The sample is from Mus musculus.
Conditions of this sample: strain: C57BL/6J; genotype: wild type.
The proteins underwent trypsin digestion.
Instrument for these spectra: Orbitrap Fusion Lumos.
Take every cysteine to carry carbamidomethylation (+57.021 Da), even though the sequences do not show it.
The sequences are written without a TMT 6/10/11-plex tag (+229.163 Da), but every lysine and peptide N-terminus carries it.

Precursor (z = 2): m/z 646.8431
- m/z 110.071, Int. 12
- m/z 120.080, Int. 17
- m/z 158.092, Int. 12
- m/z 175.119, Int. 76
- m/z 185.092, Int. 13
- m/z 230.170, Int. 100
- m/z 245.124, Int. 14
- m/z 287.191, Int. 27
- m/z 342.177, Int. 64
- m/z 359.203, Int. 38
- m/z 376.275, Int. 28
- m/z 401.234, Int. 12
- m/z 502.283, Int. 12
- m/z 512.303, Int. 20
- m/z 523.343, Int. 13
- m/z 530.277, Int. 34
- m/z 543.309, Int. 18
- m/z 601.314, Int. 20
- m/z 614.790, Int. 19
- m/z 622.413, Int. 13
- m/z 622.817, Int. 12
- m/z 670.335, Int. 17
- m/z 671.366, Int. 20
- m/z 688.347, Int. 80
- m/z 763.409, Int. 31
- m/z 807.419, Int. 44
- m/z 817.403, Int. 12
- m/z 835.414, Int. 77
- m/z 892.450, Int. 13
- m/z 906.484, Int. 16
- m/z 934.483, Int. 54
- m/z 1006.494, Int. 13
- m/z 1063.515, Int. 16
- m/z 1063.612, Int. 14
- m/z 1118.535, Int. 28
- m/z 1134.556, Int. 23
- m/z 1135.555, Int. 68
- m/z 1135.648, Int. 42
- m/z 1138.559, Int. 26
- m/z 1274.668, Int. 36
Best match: GNEASFVPSR [confident]
Elemental formula: C53[13C]4H90N15[15N]O18
Theoretical neutral mass: 1291.6724 Da
Error: -0.5 ppm
Share of listed intensity explained: 66%
Backbone bonds with an ion: 8 of 9
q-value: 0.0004
Organism: Mus musculus
Neutral mass: 1291.672 Da
Residues the ladder does not order: P8-S9
Fragment matches: F immonium = 120.08, y1-NH3 = 158.09, y1 = 175.12, int. PS = 185.09, whole tag = 230.17, y2-NH3 = 245.12, b1 = 287.19, y3-NH3 = 342.18, y3 = 359.20, b2 = 401.23, a3 = 502.28, b3 = 530.28, b4 = 601.31, b5-H2O = 670.34, b5 = 688.35, y7 = 763.41, a6 = 807.42, b6-H2O = 817.40, b6 = 835.41, y8 = 892.45, a7 = 906.48, b7 = 934.48, y9 = 1006.49